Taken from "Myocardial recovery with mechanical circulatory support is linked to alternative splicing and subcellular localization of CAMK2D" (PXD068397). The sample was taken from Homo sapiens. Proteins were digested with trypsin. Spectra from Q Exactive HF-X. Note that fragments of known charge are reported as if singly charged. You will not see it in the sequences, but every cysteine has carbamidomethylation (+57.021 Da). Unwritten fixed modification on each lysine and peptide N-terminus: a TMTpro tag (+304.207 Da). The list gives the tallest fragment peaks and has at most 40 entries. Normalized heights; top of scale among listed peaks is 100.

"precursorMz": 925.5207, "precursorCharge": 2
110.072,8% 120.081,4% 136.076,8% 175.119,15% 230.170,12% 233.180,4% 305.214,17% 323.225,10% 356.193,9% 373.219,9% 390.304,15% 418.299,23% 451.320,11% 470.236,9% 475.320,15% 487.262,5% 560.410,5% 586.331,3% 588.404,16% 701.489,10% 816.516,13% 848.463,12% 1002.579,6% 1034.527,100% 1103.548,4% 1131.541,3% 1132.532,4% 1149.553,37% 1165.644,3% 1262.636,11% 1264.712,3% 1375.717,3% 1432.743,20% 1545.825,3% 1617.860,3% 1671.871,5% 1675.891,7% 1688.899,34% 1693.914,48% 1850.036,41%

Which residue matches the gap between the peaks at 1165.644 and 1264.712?
The residue mass of valine (V) is 99.068, which matches the gap of 99.068.

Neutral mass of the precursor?
1849.027 Da. Working: subtract the proton mass 1.00728 from the m/z, then multiply by 2.

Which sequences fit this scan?
#1 IGIIDGEYVVNPTR	99%

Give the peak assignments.
136.076 imm Y, 175.119 y1, 305.214 intact tag, 356.193 y3-NH3, 373.219 y3, 390.304 a1, 418.299 b1, 470.236 y4-NH3, 475.320 b2, 487.262 y4, 560.410 a3, 586.331 y5, 588.404 b3, 701.489 b4, 816.516 b5, 848.463 y7, 1002.579 b7, 1034.527 y9, 1131.541 y10-H2O, 1132.532 y10-NH3, 1149.553 y10, 1165.644 b8, 1262.636 y11, 1264.712 b9, 1375.717 y12, 1432.743 y13, 1850.036 parent

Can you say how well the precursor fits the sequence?
We calculate m/z 925.5208, so the error is -0.1 ppm.

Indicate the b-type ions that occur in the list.
b1, b2, b3, b4, b5, b7, b8 and b9.